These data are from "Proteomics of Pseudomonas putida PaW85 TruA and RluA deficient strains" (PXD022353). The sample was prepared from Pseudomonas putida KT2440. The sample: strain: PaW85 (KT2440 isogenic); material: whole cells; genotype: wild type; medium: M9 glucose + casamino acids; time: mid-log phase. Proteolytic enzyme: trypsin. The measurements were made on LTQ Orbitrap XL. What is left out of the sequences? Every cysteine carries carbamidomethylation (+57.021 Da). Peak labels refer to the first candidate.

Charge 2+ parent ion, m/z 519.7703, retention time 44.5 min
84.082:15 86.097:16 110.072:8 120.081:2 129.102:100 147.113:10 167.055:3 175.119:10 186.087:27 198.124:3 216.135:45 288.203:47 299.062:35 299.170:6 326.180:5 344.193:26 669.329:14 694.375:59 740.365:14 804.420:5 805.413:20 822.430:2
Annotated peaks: 86.097 imm L/I; 110.072 imm H; 175.119 y(1); 186.087 b(2); 288.203 y(2); 299.170 b(3); 669.329 y(5); 740.365 y(6)
Hits:
1) ANLAHEDIR (confident, 99%)
Modifications: none
Bond coverage: 5 of 8
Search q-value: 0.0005
Protein: TonB-dependent ferric siderophore receptor (PP_1847, Q88LT1)
Protein positions: 204-212
Order not fixed by the main ion series: A1-N2, H5-D7